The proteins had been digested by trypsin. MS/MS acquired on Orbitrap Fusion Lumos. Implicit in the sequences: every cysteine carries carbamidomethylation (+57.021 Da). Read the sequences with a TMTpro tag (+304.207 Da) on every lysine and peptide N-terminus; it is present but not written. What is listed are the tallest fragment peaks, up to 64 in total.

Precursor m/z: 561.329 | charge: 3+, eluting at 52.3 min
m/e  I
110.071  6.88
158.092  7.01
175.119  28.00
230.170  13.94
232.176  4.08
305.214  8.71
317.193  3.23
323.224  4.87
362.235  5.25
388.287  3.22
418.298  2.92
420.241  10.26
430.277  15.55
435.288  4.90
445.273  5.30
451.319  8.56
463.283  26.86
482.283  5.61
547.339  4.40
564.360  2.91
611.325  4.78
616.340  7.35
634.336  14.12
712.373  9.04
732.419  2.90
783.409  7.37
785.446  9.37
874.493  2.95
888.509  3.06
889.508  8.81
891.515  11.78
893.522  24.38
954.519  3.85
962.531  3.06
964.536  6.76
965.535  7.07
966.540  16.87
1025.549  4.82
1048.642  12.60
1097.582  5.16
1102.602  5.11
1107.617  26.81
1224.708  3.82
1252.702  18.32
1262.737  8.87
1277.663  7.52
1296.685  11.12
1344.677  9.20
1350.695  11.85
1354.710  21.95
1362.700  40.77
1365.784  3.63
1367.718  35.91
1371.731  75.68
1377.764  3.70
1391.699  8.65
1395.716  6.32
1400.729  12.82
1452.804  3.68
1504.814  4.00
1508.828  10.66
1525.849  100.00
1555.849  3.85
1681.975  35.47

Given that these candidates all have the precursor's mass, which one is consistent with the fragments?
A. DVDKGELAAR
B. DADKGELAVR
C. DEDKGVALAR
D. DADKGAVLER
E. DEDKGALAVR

Option A, DVDKGELAAR.

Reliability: 99%
Peak annotations: y(1)-NH3 at 158.092 | y(1) at 175.119 | tag ion at 305.214 | y(3) at 317.193 | b(1) at 420.241 | y(4) at 430.277 | y(6) at 616.340 | b(3) at 634.336 | y(7) at 1048.642 | a(6) at 1224.708 | b(6) at 1252.702 | y(9) at 1262.737 | b(7) at 1365.784 | prec at 1681.975